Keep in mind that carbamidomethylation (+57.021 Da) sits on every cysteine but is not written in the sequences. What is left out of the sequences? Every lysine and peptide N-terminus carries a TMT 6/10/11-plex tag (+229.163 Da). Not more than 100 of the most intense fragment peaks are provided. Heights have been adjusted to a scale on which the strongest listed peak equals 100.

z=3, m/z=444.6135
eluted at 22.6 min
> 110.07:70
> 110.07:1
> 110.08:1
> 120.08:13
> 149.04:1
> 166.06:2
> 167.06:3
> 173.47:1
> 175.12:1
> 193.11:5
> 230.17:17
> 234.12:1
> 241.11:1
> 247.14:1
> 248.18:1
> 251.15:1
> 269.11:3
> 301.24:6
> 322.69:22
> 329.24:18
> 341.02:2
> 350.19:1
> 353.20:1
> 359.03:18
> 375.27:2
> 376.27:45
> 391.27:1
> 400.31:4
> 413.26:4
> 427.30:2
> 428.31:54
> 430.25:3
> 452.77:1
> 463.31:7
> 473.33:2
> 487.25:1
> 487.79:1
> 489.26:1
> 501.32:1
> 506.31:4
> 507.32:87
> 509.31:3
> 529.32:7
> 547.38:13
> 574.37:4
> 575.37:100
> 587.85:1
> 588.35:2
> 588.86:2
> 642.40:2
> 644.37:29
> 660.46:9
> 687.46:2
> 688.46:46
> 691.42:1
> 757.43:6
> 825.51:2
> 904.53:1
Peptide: VVFIHMK [very high, 99%]
Modifications: only the fixed ones
Precursor mass error: -1.1 ppm
Share of listed intensity explained: 85%
Bond coverage: 6 of 6
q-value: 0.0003
Protein's organism: Chaetomium thermophilum
Residues the ladder does not order: none
Peak identities:
imm. H: 110.07
imm. F: 120.08
cleaved tag: 230.17
internal-HM-CO: 241.11
internal-VF: 247.14
internal-IH: 251.15
internal-HM: 269.11
a1: 301.24
y3++: 322.69
b1: 329.24
y1: 376.27
a2: 400.31
b5++: 413.26
b2: 428.31
y5++: 452.77
y2: 507.32
a3: 547.38
b3: 575.37
y3: 644.37
a4: 660.46
b4: 688.46
b5: 825.51
y5: 904.53

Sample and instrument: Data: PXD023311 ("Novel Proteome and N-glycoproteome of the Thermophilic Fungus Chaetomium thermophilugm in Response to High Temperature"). The sample derives from Thermochaetoides thermophila. Proteins were proteolysed with trypsin. Spectra were acquired by HCD fragmentation; the instrument was Q Exactive Plus.